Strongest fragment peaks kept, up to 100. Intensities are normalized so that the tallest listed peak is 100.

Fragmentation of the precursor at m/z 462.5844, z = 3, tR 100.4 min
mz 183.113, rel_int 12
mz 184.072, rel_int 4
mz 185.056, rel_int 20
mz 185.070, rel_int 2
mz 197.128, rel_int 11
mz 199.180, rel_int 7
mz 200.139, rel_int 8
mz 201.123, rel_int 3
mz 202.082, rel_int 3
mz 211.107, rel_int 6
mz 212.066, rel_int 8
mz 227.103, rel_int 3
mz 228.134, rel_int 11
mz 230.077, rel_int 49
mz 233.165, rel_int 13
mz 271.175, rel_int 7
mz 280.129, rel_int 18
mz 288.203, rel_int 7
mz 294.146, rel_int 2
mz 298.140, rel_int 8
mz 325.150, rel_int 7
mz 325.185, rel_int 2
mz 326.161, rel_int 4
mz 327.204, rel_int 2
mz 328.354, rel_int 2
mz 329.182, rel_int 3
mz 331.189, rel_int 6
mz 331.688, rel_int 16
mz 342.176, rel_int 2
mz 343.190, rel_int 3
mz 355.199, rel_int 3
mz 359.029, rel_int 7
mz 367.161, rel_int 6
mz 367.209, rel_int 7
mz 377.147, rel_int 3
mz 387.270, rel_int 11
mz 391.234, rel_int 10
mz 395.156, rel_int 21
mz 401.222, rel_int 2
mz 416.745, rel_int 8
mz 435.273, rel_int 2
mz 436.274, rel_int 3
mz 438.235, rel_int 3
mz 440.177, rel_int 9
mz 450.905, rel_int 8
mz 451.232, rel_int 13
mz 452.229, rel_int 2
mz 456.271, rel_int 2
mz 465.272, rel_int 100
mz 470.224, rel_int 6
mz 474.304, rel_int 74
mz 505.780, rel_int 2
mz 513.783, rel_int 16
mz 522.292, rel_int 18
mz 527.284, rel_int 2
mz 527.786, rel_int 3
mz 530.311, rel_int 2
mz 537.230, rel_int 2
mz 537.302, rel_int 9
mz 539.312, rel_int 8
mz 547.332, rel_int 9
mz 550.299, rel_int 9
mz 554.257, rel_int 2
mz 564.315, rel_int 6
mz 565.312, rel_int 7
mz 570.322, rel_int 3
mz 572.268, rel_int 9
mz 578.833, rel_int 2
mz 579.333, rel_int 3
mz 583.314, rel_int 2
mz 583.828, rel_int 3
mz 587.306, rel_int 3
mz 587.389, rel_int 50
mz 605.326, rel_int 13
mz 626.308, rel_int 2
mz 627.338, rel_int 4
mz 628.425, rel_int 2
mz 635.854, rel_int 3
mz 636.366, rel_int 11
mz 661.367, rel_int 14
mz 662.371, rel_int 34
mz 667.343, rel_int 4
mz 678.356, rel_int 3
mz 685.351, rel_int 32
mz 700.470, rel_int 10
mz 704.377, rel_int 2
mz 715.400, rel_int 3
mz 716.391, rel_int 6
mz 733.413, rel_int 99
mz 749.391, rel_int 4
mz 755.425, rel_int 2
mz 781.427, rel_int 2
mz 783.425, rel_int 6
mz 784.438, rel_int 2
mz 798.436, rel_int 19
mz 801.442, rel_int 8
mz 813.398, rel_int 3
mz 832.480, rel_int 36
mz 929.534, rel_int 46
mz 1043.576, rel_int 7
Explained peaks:
* 197.13 = internal-PV
* 200.14 = internal-NL-CO
* 202.08 = a2
* 212.07 = b2-H2O
* 228.13 = internal-NL
* 230.08 = b2
* 325.15 = b3-H2O
* 325.19 = internal-LNP
* 342.18 = internal-NLN
* 343.19 = internal-WR
* 367.21 = y5++
* 391.23 = y3
* 416.75 = y6++
* 440.18 = b4-NH3
* 465.27 = y7++
* 513.78 = y8-NH3++
* 522.29 = y8++
* 530.31 = y4-NH3
* 537.23 = b5-NH3
* 539.31 = internal-PVWR
* 547.33 = y4
* 554.26 = b5
* 570.32 = y9-NH3++
* 578.83 = y9++
* 587.31 = internal-WRPF
* 627.34 = y10-NH3++
* 635.85 = y10++
* 716.39 = y5-NH3
* 733.41 = y5
* 783.43 = internal-PVWRPF
* 832.48 = y6
* 929.53 = y7
* 1043.58 = y8
Peptide call: N[Deamidated]NLNPVWRPFK, likely; or NN[Deamidated]LNPVWRPFK, long shot
Positional isomers that this scan does not fully resolve.
Protein match: Copine-3 (CPNE3, O75131)
Residues: 185-195
Taxon: Homo sapiens

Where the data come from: organism=Homo sapiens. Recorded for this sample: run type: fraction series; material: cell lysate tryptic digest; method: 2D SCX-RP UHPLC-MS/MS, long gradients; fraction: SCX 50 mM salt step. The digest was prepared with trypsin. Spectra were acquired by HCD fragmentation.